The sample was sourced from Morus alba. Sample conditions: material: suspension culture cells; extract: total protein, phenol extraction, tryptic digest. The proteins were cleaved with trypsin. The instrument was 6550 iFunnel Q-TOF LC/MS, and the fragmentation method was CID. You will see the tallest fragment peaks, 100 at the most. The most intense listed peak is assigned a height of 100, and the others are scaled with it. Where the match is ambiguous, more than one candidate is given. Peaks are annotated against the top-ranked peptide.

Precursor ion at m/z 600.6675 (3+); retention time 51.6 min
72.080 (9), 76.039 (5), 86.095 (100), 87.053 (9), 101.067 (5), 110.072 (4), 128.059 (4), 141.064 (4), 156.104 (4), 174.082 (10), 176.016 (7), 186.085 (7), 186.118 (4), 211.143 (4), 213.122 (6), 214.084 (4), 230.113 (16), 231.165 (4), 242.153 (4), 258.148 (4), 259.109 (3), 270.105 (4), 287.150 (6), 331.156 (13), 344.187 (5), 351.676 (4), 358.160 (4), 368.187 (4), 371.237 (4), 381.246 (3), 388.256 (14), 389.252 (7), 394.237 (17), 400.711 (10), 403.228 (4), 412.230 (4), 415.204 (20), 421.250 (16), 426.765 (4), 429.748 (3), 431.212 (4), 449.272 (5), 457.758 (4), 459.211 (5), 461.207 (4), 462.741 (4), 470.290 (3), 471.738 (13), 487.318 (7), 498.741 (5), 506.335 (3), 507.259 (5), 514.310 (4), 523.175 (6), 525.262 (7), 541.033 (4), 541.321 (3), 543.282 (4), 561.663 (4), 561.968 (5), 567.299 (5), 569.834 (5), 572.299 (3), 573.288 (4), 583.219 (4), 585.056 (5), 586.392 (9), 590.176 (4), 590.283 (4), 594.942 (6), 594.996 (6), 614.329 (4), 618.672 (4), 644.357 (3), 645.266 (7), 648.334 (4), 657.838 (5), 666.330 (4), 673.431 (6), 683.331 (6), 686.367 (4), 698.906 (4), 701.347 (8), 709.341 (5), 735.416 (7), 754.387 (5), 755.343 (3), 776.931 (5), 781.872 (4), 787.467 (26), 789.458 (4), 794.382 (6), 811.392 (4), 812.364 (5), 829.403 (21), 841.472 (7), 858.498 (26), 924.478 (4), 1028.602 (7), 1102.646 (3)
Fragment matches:
388.256,y3 +IQK
487.318,y4 +V
586.392,y5 +V
673.431,y6 +S
787.467,y7 +N
394.237,y7(2+)
858.498,y8 +A
429.748,y8(2+)
1028.602,y10 +GL
735.416,y14(2+)
230.113,b2 +TQ
331.156,b3 +T
573.288,b5 +IE
701.347,b6 +Q
829.403,b8 +AG
258.148,y2-NH3
186.118,y3-NH3(2+)
470.290,y4-NH3
841.472,y8-NH3
421.250,y8-NH3(2+)
541.321,y11-H2O(2+)
776.931,y15-H2O(2+)
683.331,b6-H2O
754.387,b7-H2O
755.343,b7-NH3
811.392,b8-H2O
812.364,b8-NH3
924.478,b9-H2O
594.996,p-NH3(3+)
72.080,V immonium
86.095,L/I immonium
Leading candidate: TQTIEQAGLANSVVIQK
Probability correct: 0.99
Other possibilities: none in contention
Mods: none
Chemical formula: C77H134N22O27
Calculated monoisotopic mass: 1798.9789 Da
Bond coverage: 12 of 16
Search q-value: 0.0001
Measured neutral mass: 1798.981 Da